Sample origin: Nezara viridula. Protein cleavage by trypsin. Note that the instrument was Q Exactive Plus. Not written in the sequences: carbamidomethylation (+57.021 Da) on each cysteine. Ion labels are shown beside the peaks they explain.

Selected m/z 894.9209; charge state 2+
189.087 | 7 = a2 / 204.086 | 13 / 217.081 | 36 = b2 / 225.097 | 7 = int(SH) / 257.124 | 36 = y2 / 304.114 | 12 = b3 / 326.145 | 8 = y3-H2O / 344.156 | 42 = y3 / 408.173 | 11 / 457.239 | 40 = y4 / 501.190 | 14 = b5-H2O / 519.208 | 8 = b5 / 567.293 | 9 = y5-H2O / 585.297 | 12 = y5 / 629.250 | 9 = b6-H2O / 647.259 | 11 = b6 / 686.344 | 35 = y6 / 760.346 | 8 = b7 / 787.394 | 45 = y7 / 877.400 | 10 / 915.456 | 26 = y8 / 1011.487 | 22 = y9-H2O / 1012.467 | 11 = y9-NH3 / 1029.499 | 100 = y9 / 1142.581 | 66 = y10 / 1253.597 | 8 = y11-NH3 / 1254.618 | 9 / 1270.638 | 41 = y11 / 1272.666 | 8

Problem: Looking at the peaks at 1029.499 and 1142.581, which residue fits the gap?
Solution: A residue mass of 113.084, that of leucine or isoleucine (L/I), matches the observed gap of 113.082.

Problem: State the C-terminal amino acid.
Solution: T (threonine).

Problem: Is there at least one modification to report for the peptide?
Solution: Modifications to report: none.

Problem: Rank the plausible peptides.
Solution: SESSQQLNQTTQLSHT (confidence 0.99)

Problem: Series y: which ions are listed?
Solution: y2, y3, y4, y5, y6, y7, y8, y9, y10 and y11.

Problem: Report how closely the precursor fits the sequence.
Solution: Calculated m/z: 894.9216; error: -0.7 ppm.